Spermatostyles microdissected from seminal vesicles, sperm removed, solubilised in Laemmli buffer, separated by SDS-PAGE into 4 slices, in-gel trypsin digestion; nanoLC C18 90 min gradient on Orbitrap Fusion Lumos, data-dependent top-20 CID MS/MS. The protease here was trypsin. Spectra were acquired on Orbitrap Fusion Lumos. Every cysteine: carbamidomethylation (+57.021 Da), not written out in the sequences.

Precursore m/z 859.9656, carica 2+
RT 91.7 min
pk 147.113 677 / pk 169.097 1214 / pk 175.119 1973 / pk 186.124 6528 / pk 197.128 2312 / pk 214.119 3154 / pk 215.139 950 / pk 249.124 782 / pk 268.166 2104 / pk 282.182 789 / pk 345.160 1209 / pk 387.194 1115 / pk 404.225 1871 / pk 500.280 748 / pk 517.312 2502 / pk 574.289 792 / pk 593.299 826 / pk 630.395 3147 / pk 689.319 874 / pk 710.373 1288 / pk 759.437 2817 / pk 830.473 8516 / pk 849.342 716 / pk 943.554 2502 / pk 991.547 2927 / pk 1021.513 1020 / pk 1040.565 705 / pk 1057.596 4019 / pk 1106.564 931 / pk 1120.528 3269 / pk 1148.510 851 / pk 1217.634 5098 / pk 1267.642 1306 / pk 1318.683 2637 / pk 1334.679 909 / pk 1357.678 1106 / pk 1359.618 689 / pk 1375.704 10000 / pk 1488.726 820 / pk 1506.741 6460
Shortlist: {"ITAVDIDPAIYEVATK": "90%"}
Modifications: none; Molecular formula: C78H127N17O26; Monoisotopic mass: 1717.9138 Da; Backbone bonds with an ion: 6 of 15; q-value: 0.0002; Order taken from the database: I1-T2, A3-V4, D5-I6, P8-I10, Y11-T15
Matched peaks:
147.113,y1
197.128,b2-H2O
215.139,b2
268.166,b3-H2O
710.373,y6
991.547,y9
1106.564,y10
1334.679,y12
Probable co-eluting peptide: NVMGTCNLAEILTQR [z=2] - y1 175.119, b2 214.119, b3 345.160, y3 404.225, y4 517.312, y5 630.395, y6 759.437, y7 830.473, y8 943.554, y9 1057.596, y10 1217.634, y11 1318.683, y12 1375.704, y13 1506.741